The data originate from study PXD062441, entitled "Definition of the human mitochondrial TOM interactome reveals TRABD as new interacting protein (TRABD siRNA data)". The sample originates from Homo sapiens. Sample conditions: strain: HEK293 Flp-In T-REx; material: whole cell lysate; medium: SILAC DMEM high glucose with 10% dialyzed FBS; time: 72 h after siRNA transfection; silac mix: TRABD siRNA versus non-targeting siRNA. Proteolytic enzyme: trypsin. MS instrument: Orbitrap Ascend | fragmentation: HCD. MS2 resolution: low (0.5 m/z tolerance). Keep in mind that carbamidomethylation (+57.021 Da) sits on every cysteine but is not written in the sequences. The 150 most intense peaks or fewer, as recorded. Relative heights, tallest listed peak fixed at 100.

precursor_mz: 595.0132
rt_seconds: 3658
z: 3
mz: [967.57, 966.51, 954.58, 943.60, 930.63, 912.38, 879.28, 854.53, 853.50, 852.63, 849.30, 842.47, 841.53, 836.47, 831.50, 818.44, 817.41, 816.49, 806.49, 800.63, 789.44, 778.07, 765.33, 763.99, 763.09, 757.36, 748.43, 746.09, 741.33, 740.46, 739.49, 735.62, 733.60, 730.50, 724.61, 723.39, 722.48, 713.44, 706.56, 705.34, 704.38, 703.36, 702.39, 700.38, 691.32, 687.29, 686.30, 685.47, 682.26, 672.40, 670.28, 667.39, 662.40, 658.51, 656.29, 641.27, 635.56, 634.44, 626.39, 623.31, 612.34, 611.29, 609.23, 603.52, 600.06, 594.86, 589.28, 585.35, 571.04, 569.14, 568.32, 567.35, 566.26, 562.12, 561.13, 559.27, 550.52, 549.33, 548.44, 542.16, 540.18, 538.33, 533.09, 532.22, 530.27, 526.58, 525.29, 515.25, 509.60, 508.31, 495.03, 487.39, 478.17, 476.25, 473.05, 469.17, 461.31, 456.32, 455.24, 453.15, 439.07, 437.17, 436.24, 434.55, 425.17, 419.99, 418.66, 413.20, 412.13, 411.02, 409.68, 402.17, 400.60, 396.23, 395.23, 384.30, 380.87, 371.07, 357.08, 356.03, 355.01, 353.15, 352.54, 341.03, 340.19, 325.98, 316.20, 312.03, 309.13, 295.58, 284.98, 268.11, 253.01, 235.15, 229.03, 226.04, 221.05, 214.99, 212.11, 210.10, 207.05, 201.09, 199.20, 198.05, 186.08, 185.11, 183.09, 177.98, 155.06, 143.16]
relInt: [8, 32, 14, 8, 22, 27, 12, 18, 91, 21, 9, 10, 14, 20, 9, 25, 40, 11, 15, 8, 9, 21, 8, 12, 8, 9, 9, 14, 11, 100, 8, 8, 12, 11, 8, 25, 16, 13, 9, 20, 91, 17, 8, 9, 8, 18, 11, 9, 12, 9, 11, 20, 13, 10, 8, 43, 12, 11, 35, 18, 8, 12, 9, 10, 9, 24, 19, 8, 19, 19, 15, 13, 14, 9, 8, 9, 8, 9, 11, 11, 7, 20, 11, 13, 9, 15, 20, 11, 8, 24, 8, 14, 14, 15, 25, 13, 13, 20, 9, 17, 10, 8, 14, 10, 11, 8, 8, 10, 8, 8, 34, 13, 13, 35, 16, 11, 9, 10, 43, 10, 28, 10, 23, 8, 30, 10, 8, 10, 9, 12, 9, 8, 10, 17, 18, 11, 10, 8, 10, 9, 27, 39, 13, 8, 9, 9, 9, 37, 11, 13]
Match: DLK(+8)PQNLLINTEGAIK(+8) (confidence 0.99)
Modifications: a heavy SILAC label on K3 and a heavy SILAC label on K16 | Elemental formula: C66[13C]12H135N17[15N]4O25 | Theoretical neutral mass: 1782.0222 Da | Precursor mass error: -2.5 ppm | Backbone bonds with an ion: 10 of 15 | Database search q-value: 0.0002 | Protein: Cyclin-dependent kinase 2 (CDK2, P24941) | Residues: 127-142 | Protein's organism: Homo sapiens | Measured neutral mass: 1782.018 Da
Fragment annotation: y1 = 155.06 | a2 = 201.09 | b2 = 229.03 | y2 = 268.11 | y4 = 396.23 | b7^2 = 409.68 | y5 = 525.29 | y6 = 626.39 | b6 = 704.38 | b6 iso1 = 705.34 | y7-17 or b13^2 = 723.39 | y7 = 740.46 | y7 iso1 = 741.33 | y14^2 = 778.07 | b7 = 817.41 | b7 iso1 = 818.44 | y8 = 853.50 | y8 iso1 = 854.53 | b8 = 930.63 | y9 = 966.51 | y9 iso1 = 967.57